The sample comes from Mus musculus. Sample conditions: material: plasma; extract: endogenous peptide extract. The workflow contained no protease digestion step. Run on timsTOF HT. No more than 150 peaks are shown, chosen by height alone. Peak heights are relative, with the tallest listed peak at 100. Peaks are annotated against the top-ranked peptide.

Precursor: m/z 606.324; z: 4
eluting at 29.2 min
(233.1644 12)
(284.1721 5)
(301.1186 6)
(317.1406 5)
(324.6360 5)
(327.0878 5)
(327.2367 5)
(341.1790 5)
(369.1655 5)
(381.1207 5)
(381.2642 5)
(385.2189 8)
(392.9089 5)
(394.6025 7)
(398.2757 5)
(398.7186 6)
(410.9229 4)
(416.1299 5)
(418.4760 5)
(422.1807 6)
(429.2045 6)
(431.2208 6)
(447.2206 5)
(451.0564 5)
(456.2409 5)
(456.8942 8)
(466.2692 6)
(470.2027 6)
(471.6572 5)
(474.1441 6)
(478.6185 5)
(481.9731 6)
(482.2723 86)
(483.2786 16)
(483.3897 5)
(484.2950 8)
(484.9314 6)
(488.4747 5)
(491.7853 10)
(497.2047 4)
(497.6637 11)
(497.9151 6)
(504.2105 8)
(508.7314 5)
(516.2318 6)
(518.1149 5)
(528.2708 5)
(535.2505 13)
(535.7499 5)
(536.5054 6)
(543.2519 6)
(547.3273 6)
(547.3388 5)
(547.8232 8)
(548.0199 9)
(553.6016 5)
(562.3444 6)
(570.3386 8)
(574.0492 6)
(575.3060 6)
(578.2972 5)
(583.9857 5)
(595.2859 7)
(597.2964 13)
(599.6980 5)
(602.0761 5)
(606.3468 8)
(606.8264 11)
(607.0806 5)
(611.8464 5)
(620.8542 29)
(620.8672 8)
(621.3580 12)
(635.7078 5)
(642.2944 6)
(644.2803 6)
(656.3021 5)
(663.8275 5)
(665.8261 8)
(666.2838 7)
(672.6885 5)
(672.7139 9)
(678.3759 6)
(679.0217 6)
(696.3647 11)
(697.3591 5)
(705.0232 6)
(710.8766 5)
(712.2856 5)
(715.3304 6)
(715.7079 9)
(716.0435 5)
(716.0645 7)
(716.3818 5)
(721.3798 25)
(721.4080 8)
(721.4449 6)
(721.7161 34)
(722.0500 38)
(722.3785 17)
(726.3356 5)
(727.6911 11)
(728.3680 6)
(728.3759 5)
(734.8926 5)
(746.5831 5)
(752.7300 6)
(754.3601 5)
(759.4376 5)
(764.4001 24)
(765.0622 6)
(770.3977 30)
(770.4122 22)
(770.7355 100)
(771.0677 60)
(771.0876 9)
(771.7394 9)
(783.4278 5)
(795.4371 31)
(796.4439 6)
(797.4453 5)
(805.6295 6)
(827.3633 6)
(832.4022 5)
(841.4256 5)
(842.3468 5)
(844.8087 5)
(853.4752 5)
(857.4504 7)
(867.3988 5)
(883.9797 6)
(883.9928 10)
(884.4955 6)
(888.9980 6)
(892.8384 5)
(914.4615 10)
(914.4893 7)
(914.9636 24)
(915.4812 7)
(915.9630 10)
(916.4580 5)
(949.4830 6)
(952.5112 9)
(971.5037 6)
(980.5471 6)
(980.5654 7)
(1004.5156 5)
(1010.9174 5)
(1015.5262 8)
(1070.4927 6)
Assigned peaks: {"284.1721": "y2", "385.2189": "y3", "482.2723": "y4", "597.2964": "y5", "696.3647": "y6", "795.4371": "y7", "980.5471": "y9", "547.3273": "y10^2+", "620.8542": "y11^2+", "883.9928": "y16^2+", "952.5112": "y17^2+", "678.3759": "y18^3+", "721.3798": "y19^3+", "770.3977": "y20^3+", "656.3021": "b5", "535.2505": "b9^2+", "611.8464": "y11-H2O^2+", "867.3988": "b7-H2O", "233.1644": "a2", "602.0761": "p-NH3^4+", "327.2367": "internal KVV", "398.2757": "internal LGKV", "483.2786": "y4 isotope", "535.7499": "b9^2+ isotope", "621.3580": "y11^2+ isotope", "721.7161": "y19^3+ isotope", "722.0500": "y19^3+ 2nd isotope", "722.3785": "y19^3+ 3rd isotope", "796.4439": "y7 isotope", "797.4453": "y7 2nd isotope", "884.4955": "y16^2+ isotope"}
Rank 1: IFEEHTQSPIFLGKVVDPTHK (high, 99%)
Molecular formula: C112H172N28O32
Theoretical neutral mass: 2421.2692 Da
Protein: Alpha-1-antitrypsin 1-1 (Serpina1a, P07758)
Location: 393-413
Measured neutral mass: 2421.267 Da
Order not shown by the fragments: T6-P9, G13-K14, H20-K21